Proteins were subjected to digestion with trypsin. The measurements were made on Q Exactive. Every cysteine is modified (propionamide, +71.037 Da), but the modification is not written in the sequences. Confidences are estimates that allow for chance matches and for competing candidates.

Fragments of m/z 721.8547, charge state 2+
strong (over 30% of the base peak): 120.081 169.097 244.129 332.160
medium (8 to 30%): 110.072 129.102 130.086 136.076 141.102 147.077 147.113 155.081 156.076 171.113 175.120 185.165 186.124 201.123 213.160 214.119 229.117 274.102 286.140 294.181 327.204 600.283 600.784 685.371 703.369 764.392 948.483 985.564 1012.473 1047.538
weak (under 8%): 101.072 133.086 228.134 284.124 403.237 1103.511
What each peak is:
  169.10 b2
  332.16 b3
  120.08 F immonium
  136.08 Y immonium
  141.10 a2
  129.10 y1-H2O
  147.11 y1
  1012.47 y9
  948.48 y9-CH4SO
  294.18 y2
  764.39 y7
  130.09 y1-NH3
Proposed sequence: PAYVTM[Oxidation]AGNEVFK
Estimated probability: 99%
Could also be: n/a
Formula: C65H99N15O20S; Theoretical neutral mass: 1441.6912 Da; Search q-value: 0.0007; Observed mass: 1441.695 Da